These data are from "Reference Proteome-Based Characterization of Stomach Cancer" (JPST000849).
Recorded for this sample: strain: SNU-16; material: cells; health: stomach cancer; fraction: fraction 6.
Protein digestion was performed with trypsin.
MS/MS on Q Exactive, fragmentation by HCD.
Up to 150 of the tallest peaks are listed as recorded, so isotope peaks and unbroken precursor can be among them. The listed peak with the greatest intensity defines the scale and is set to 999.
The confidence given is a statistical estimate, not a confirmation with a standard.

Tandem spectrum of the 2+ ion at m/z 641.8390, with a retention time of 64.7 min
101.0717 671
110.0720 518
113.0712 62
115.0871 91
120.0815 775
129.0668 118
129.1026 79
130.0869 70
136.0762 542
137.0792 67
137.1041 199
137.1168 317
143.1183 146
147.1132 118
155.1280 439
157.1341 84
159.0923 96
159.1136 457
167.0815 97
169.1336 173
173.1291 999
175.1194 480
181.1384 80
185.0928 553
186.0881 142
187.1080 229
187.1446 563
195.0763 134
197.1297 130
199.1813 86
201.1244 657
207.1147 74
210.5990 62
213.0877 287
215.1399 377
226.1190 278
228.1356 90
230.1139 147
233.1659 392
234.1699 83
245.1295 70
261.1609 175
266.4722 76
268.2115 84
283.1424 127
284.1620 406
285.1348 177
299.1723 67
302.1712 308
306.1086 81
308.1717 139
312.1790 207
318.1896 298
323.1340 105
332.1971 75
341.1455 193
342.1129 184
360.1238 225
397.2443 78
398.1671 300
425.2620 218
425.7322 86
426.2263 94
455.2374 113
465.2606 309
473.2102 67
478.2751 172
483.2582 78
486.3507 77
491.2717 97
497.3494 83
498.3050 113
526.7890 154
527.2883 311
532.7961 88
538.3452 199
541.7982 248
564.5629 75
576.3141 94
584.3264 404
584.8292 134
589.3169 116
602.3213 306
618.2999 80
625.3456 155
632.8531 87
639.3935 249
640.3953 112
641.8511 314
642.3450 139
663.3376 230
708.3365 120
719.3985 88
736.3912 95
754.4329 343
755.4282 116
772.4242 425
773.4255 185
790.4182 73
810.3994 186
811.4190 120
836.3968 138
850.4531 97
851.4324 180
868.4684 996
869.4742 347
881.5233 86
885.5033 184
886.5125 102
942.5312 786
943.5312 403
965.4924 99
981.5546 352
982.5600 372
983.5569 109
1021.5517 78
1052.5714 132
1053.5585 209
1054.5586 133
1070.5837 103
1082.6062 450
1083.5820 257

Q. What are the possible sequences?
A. DPQGLGLHFYK(+8.01)
Conf.: very strong, 99%
Could also be: none found

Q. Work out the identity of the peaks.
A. 155.1280 is y1; 318.1896 is y2; 465.2606 is y3; 602.3213 is y4; 772.4242 is y6; 885.5033 is y7; 942.5312 is y8; 1070.5837 is y9; 584.3264 is y10++; 213.0877 is b2; 341.1455 is b3; 398.1671 is b4; 965.4924 is b9; 137.1168 is y1-H2O; 868.4684 is y7-NH3; 1053.5585 is y9-NH3; 527.2883 is y9-NH3++; 195.0763 is b2-H2O; 323.1340 is b3-H2O; 663.3376 is b7-H2O; 185.0928 is a2; 228.1356 is int. GLG; 283.1424 is int. PQG; 299.1723 is int. QGL; 308.1717 is int. GLH; 101.0717 is Imm-Q; 110.0720 is Imm-H; 120.0815 is Imm-F; 136.0762 is Imm-Y; 137.0792 is Imm-Y M+1; 584.8292 is y10++ M+1; 773.4255 is y6 M+1; 869.4742 is y7-NH3 M+1; 886.5125 is y7 M+1; 943.5312 is y8 M+1; 1054.5586 is y9-NH3 M+1